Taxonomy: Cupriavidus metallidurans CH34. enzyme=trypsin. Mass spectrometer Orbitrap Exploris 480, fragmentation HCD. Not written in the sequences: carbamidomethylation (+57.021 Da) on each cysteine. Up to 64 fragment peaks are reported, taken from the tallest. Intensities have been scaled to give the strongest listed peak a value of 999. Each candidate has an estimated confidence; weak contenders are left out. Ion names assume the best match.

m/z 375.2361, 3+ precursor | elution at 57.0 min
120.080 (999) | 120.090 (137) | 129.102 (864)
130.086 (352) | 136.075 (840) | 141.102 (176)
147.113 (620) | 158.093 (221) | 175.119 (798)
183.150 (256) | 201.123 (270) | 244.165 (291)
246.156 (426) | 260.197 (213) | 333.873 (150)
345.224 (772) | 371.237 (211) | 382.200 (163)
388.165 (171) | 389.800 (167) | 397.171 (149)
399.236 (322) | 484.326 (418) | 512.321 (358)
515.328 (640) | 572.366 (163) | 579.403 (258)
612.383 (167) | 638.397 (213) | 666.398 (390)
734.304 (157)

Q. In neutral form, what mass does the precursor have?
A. The calculation (m/z − 1.00728) × 3 returns 1122.686 Da.

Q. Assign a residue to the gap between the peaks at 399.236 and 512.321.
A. The distance between the peaks is 113.085, which fits the residue mass of leucine or isoleucine (L/I), 113.084.

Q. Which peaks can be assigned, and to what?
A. 175.119 y1, 246.156 y2, 345.224 y3, 515.328 y5, 612.383 y6, 399.236 b3, 512.321 b4, 666.398 b6, 158.093 y1-NH3, 371.237 a3, 484.326 a4, 638.397 a6

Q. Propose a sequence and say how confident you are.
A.
1. LRELPGLVAR, 99%

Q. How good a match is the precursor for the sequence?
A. Compared with the calculated m/z (375.2364), the error amounts to -0.8 ppm.